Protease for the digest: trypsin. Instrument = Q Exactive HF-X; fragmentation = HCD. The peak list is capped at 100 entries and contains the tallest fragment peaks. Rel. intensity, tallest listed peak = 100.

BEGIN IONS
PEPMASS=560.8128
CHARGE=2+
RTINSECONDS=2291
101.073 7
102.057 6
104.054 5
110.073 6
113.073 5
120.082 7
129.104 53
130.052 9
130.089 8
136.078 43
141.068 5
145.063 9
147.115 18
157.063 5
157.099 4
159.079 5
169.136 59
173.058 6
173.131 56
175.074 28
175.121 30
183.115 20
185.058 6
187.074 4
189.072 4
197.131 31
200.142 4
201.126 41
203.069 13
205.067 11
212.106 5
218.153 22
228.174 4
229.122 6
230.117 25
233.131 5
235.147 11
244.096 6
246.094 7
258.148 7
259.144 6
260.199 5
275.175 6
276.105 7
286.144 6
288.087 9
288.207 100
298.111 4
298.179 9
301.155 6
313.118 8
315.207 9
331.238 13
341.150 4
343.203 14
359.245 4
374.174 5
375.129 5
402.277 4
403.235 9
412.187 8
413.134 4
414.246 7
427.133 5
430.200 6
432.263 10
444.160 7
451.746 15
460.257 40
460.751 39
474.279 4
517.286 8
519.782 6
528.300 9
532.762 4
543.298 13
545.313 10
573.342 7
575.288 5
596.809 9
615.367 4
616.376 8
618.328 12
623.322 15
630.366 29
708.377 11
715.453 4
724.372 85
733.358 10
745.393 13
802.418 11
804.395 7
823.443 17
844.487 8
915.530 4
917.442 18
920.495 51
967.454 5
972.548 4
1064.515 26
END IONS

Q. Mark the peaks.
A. 175.121: y1 +R, 403.235: y3 +VE, 623.322: y5 +GY, 724.372: y6 +T, 823.443: y7 +V, 920.495: y8 +P, 460.751: y8 2+, 201.126: b2 +TV, 298.179: b3 +P, 451.746: y8-H2O 2+, 183.115: b2-H2O, 173.131: a2, 258.148: internal-VTG, 102.057: immonium E, 136.078: immonium Y

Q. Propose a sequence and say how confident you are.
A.
1. TVPVTGYVER	0.98

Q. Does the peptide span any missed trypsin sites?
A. Missed sites: 0.

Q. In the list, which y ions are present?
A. y1, y3, y5, y6, y7 and y8.

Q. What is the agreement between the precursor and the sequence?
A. Theoretical m/z 560.8035; mass error +16.6 ppm.